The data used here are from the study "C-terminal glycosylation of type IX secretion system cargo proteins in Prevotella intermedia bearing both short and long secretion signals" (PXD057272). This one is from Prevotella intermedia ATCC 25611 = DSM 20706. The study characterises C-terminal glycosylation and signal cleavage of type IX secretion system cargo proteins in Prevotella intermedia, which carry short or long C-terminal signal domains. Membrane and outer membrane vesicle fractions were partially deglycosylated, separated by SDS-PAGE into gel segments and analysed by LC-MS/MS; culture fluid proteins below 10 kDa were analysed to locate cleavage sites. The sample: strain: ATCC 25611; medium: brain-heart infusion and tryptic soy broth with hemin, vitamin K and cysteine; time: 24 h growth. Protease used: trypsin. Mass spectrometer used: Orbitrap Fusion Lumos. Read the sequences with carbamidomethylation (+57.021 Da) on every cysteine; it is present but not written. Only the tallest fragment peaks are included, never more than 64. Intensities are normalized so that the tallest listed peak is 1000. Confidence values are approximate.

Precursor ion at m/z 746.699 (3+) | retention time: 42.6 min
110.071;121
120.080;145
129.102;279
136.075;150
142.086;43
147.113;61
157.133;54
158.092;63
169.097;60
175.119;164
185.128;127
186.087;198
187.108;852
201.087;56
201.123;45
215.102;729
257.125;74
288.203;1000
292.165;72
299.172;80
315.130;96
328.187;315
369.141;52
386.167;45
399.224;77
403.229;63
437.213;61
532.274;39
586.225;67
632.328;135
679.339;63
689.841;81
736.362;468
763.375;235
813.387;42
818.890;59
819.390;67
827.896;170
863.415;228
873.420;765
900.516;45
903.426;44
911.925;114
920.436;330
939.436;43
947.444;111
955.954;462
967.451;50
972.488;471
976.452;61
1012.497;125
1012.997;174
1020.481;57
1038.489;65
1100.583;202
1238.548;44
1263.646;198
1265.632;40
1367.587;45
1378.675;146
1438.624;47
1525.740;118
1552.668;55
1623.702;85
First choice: DVIANAEFDYKVHGFEDLR
Conf.: very strong, 99%
Competing matches: none
Molecular formula: C101H148N26O32
Calculated mass: 2237.0753 Da
Intensity explained: 87%
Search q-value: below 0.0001
Residues whose order the peaks leave open: D1-V2
Explained peaks:
m/z 110.071: imm(H)
m/z 120.080: imm(F)
m/z 136.075: imm(Y)
m/z 157.133: IA-28 internal
m/z 158.092: y1-17
m/z 175.119: y1
m/z 185.128: IA internal
m/z 186.087: AN internal
m/z 187.108: a2
m/z 201.087: AE internal
m/z 215.102: b2
m/z 257.125: ANA internal
m/z 288.203: y2
m/z 292.165: YK internal
m/z 299.172: IAN internal
m/z 315.130: NAE internal
m/z 328.187: b3
m/z 386.167: ANAE internal
m/z 399.224: b4
m/z 403.229: y3
m/z 437.213: y7^2
m/z 532.274: y4
m/z 632.328: y10^2
m/z 679.339: y5
m/z 689.841: y11^2
m/z 736.362: y6
m/z 763.375: y12^2
m/z 818.890: y13-18^2
m/z 819.390: y13-17^2
m/z 827.896: y13^2
m/z 863.415: y14^2
m/z 873.420: y7
m/z 911.925: y15-17^2
m/z 920.436: y15^2
m/z 947.444: y16-17^2
m/z 955.954: y16^2
m/z 972.488: y8
m/z 1012.497: y17^2
m/z 1012.997: y17^2 iso1
m/z 1100.583: y9
m/z 1263.646: y10
m/z 1378.675: y11
m/z 1525.740: y12